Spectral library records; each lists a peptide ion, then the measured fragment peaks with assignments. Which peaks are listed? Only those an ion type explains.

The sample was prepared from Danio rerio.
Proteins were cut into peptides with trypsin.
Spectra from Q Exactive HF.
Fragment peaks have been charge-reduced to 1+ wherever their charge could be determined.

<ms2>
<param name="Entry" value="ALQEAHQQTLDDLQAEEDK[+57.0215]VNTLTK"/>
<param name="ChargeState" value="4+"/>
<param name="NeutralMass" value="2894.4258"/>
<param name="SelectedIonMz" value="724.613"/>
<mz>248.161 344.146 576.341 617.313 675.398 707.863 716.873 860.516 906.440 975.528 989.481 995.493 1104.588 1215.613 1233.631 1304.672 1347.656 1415.706 1545.805 1660.838 1775.869 1888.942 2383.165 2693.292 2711.309</mz>
<h>20 12 19 18 11 8 16 8 9 45 9 10 19 8 42 100 8 37 18 19 43 17 12 65 42</h>
<label>"y2" "int. LDD" "y5" "y10²⁺" "y6" "y12-H2O²⁺" "y12²⁺" "y7" "b8" "y8" "b9-H2O" "y17²⁺" "y9" "y10-H2O" "y10" "y11" "y23-NH3²⁺" "y12-NH3" "y13" "y14" "y15" "y16" "y20" "y23-H2O" "y23"</label>
</ms2>
Confidence in the match: highly likely